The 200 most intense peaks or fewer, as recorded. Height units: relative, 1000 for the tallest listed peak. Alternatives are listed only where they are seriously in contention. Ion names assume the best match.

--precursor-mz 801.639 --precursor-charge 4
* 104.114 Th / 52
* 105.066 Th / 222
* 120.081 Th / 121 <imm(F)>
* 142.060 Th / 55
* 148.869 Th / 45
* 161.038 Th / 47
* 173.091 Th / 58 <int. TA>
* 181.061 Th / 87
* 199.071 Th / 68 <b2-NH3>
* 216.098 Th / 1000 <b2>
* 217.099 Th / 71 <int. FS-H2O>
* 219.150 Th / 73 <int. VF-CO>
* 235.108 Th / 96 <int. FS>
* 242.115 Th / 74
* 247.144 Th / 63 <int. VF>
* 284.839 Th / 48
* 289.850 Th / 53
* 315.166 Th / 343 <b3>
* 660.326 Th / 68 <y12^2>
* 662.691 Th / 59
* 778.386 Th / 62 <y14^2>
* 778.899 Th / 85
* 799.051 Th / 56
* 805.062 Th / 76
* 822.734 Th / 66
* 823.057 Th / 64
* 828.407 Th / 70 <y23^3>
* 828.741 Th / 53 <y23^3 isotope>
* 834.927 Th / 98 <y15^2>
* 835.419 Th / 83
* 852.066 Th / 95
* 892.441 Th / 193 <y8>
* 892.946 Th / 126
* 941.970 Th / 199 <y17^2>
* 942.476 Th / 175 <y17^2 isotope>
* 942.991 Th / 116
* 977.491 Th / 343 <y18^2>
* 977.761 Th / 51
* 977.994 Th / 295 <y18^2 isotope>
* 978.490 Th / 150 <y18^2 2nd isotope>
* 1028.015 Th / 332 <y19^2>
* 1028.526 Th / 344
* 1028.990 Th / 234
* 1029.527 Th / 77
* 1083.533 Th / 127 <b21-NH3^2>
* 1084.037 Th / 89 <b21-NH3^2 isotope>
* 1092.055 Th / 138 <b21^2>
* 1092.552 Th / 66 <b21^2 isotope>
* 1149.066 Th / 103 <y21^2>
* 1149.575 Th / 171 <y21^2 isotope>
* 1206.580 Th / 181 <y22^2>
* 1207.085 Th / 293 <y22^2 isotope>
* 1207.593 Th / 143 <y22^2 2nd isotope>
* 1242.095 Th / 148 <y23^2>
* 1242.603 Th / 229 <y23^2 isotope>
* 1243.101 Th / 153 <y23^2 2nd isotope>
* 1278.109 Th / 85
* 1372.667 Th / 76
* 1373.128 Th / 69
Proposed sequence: SQVFSTAADNQTAVDIHVLQGEREMASGNK 0.90
Modifications: none
Monoisotopic mass: 3202.5313 Da
Share of listed intensity explained: 70%
Organism: Eubacterium maltosivorans
Neutral mass: 3202.527 Da
Residues whose order the peaks leave open: S1-Q2, F4-A7, N10-Q11, V14-D15, H17-V18, L19-G21, R23-K30

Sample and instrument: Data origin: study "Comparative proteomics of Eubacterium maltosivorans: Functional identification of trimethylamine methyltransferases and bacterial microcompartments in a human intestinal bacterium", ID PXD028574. The sample analysed here came from Eubacterium maltosivorans. Conditions of this sample: material: cells; medium: basal medium with 2.5 g/L peptone and 2.5 g/L yeast extract; time: late exponential phase. Cleaved with trypsin. Mass spectrometer Orbitrap Exploris 480, fragmentation HCD.